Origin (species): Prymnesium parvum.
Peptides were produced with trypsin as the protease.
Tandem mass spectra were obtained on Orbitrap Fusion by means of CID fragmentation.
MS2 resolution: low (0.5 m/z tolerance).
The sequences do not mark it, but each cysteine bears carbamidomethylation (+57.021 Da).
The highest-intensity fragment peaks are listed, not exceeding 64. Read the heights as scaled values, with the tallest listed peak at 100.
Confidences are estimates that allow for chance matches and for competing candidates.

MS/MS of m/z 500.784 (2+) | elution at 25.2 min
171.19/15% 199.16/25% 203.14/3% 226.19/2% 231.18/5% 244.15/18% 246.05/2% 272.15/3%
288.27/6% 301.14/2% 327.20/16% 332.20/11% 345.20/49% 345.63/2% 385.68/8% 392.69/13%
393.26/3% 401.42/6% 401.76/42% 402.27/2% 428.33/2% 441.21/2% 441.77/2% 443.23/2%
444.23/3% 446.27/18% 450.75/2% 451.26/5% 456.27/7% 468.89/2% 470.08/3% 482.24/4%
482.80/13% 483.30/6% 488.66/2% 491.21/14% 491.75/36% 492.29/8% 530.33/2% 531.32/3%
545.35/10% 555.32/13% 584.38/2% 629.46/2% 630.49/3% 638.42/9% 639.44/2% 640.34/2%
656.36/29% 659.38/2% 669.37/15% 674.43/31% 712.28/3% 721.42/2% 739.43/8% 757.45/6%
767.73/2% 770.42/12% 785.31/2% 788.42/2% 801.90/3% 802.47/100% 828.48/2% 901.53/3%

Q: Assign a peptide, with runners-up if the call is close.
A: VVQEVTTPK
How sure: 99%

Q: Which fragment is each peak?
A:
mz,ion
802.47,y(7)
345.20,y(3)
401.76,y(7)^2+
491.75,prec-H2O^2+
674.43,y(6)
656.36,b(6)
199.16,b(2)
446.27,y(4)
244.15,y(2)
327.20,b(3)
171.19,a(2)
392.69,y(7)-H2O^2+
555.32,b(5)
545.35,y(5)
638.42,b(6)-H2O
739.43,b(7)-H2O
456.27,b(4)
757.45,b(7)
451.26,y(8)^2+
901.53,y(8)
226.19,y(2)-H2O

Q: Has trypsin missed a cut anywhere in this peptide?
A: Zero.

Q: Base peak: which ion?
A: The signal at m/z 802.47 corresponds to y(7), namely the last 7 residues (QEVTTPK), charge 1+.

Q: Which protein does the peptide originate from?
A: RRM domain-containing protein (AB1Y20_019138, A0AB34JTH0), residues 190 to 198.